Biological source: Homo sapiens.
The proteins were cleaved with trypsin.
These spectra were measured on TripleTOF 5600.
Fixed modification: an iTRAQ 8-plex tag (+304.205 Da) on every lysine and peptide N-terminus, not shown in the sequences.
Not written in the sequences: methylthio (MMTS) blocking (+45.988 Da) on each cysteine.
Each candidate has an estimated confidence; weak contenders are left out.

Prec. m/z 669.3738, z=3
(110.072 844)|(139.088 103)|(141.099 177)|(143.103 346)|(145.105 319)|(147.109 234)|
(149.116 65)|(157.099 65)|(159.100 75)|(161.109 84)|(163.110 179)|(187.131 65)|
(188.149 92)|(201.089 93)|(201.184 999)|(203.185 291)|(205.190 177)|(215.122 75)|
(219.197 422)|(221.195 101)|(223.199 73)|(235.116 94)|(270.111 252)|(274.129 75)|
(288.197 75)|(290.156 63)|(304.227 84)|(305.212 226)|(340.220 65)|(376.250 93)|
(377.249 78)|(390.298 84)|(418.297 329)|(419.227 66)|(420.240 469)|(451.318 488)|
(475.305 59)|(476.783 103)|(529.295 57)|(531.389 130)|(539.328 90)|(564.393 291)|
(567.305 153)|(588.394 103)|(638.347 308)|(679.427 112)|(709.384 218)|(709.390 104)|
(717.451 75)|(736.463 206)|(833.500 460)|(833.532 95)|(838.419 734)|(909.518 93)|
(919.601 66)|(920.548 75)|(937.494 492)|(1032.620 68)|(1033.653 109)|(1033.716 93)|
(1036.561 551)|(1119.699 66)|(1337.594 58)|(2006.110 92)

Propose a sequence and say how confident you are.
DFAAEVVHPGDLK
Posterior probability: 99%

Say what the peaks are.
451.318 y1 +K, 564.393 y2 +L, 679.427 y3 +D, 340.220 y3^2, 736.463 y4 +G, 833.500 y5 +P, 420.240 b1 +D, 567.305 b2 +F, 638.347 b3 +A, 709.384 b4 +A, 838.419 b5 +E, 937.494 b6 +V, 1036.561 b7 +V, 476.783 y6-H2O^2, 2006.110 p, 201.089 internal AE, 110.072 imm. H, 305.212 tag ion